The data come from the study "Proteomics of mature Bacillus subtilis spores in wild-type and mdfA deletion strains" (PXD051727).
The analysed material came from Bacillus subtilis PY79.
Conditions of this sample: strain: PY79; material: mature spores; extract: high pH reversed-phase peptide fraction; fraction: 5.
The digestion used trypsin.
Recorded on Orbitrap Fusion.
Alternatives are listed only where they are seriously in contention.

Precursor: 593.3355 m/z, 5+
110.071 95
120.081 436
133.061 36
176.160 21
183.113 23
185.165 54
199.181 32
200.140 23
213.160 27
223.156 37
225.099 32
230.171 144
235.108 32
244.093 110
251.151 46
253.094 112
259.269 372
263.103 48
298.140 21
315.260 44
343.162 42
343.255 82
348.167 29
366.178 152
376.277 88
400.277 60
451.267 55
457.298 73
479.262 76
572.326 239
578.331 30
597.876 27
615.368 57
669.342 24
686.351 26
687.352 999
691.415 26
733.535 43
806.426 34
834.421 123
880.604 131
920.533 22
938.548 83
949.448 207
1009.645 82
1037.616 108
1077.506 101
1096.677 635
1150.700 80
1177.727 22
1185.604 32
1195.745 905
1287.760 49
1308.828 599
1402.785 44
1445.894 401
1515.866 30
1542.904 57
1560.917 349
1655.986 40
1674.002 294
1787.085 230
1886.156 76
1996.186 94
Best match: [TMT6plex]-LGGDDFDQVIIDHLVSEFK[TMT6plex]K[TMT6plex]
ID confidence: very strong
Runners-up: n/a
Formula: C127[13C]12H219N28[15N]3O39; Calculated monoisotopic mass: 2961.6420 Da; Mass error: -0.3 ppm; Intensity explained: 86%; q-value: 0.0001; From protein: Chaperone protein DnaK (dnaK, P17820); Protein positions: 197-216; Taxon: Bacillus subtilis; Measured neutral mass: 2961.641 Da; Residues whose order the peaks leave open: none
Fragment matches:
110.071 95 H immonium
120.081 436 F immonium
133.061 36 ?
176.160 21 ?
183.113 23 ?
185.165 54 internal VI-28
199.181 32 ?
200.140 23 ?
213.160 27 internal VI
223.156 37 internal HL-28
225.099 32 internal DH-28
230.171 144 whole tag
235.108 32 internal DF-28
244.093 110 internal DQ
251.151 46 internal HL
253.094 112 internal DH
259.269 372 ?
263.103 48 internal DF
298.140 21 ?
315.260 44 a1
343.162 42 internal DQV
343.255 82 b1
348.167 29 ?
366.178 152 internal IDH
376.277 88 y1
400.277 60 b2
451.267 55 ?
457.298 73 b3
479.262 76 internal IIDH
572.326 239 b4
578.331 30 ?
597.876 27 ?
615.368 57 ?
669.342 24 b5-18
686.351 26 ?
687.352 999 b5
691.415 26 ?
733.535 43 y2
806.426 34 a6
834.421 123 b6
880.604 131 y3
920.533 22 ?
938.548 83 ?
949.448 207 b7
1009.645 82 y4
1037.616 108 ?
1077.506 101 b8
1096.677 635 y5
1150.700 80 ?
1177.727 22 y6-18
1185.604 32 ?
1195.745 905 y6
1287.760 49 ?
1308.828 599 y7
1402.785 44 ?
1445.894 401 y8
1515.866 30 ?
1542.904 57 y9-18
1560.917 349 y9
1655.986 40 y10-18
1674.002 294 y10
1787.085 230 y11
1886.156 76 y12
1996.186 94 y13-18